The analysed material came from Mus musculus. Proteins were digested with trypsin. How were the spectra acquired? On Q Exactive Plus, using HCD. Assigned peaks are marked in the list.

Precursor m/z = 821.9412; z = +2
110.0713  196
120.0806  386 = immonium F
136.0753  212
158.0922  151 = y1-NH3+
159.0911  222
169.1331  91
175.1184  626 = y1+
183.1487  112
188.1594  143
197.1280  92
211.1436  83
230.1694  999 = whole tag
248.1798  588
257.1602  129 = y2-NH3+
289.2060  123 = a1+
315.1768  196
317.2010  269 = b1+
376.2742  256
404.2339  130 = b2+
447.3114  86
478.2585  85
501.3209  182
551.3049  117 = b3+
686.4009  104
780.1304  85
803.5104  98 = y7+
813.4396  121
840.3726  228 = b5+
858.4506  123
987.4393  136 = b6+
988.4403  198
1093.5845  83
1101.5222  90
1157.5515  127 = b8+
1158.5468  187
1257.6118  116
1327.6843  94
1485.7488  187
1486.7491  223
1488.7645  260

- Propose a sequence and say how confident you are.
    [+229.1629]-SSFC[+57.0215]EFIGVLVR - 99%

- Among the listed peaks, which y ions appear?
  y1 and y7.

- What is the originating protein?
  Cohesin subunit SA-2 (Stag2, O35638), residues 173 to 184.

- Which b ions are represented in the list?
  b1, b2, b3, b5, b6 and b8.